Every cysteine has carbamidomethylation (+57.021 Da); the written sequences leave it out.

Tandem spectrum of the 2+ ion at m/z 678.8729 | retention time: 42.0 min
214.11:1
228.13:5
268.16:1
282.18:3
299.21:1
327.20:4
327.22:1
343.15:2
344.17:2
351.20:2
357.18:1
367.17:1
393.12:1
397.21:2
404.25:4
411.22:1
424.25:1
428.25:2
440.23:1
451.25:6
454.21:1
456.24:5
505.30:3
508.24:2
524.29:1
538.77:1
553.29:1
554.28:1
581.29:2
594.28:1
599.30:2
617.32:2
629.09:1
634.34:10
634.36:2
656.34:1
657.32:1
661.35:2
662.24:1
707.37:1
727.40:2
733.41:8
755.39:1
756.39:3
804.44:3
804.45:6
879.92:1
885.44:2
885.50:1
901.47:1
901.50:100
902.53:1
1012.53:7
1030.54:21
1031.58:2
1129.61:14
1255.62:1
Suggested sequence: LNVEPAVETTGVK
Match confidence: 99%
Elemental formula: C59H101N15O21
Calculated mass: 1355.7296 Da
Precursor mass error: +1.2 ppm
Intensity explained: 73%
Neutral mass: 1355.731 Da
Peak identities: 901.50 [y9]; 1030.54 [y10]; 1129.61 [y11]; 634.34 [y6]; 1012.53 [y10-H2O]; 451.25 [y9++]; 228.13 [b2]; 456.24 [b4]; 327.20 [b3]; 404.25 [y4]; 505.30 [y5]; 804.44 [y8]; 397.21 [internal-VEPA]; 428.25 [a4]; 599.30 [internal-PAVETT]; 299.21 [a3]; 553.29 [b5]

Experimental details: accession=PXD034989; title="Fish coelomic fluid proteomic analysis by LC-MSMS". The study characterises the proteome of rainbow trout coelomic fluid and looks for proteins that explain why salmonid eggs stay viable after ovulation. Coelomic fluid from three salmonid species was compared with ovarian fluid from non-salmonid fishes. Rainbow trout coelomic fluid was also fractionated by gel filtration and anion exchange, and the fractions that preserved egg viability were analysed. Digestion was done with trypsin. Analysis was carried out on timsTOF Pro.